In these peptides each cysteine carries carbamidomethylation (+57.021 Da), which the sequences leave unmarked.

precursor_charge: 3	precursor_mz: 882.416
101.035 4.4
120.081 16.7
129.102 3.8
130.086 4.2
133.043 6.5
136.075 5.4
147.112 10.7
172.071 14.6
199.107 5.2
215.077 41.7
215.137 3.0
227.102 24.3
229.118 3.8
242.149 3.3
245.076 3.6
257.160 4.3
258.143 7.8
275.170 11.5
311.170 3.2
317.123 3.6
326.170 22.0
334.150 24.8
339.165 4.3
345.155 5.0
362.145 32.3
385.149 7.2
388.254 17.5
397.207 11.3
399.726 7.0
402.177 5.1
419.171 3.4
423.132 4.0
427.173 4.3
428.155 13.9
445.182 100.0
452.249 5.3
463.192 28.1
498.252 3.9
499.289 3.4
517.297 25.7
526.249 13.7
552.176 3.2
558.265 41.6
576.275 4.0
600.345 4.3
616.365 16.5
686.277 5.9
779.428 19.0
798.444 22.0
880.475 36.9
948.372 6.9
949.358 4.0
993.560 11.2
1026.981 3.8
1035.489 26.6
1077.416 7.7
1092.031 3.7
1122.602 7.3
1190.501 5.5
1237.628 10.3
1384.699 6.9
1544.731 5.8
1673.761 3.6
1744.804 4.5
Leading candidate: (carb)-GNFTLPEVAECFDEITYVELQK
Conf.: confident, 99%
Molecular formula: C118H177N27O40S | Monoisotopic mass: 2644.2367 Da | Matched intensity: 83% | Backbone bonds with an ion: 19 of 21 | Protein: Heterogeneous nuclear ribonucleoprotein U (HNRNPU, Q00839) | Taxon: Homo sapiens | Measured neutral mass: 2644.226 Da | Residues whose order the peaks leave open: P6-V8
Fragment matches:
y1	147.112
y2	275.170
y3	388.254
y4	517.297
y5	616.365
y6	779.428
y7	880.475
y8	993.560
y9	1122.602
y10	1237.628
y11	1384.699
y12	1544.731
y13	1673.761
y14	1744.804
y17++	1035.489
y18++	1092.031
b1	101.035
b2	215.077
b3	362.145
b4	463.192
b5	576.275
y1-H2O	129.102
y1-NH3	130.086
y2-H2O	257.160
y2-NH3	258.143
y4-H2O	499.289
y17-NH3++	1026.981
b4-H2O	445.182
b5-H2O	558.265
a3	334.150
PE-CO internal	199.107
TL internal	215.137
PE internal	227.102
EV internal	229.118
LQ internal	242.149
DE internal	245.076
PEV internal	326.170
PEVA internal	397.207
CFD internal	423.132
PEVAE internal	526.249
ECFD internal	552.176
PEVAEC internal	686.277
immonium F	120.081
immonium C(cam)	133.043
immonium Y	136.075

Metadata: This sample is of Homo sapiens origin. The sample: material: cell line; strain: 59M. Digested with trypsin. The data were collected using HCD fragmentation.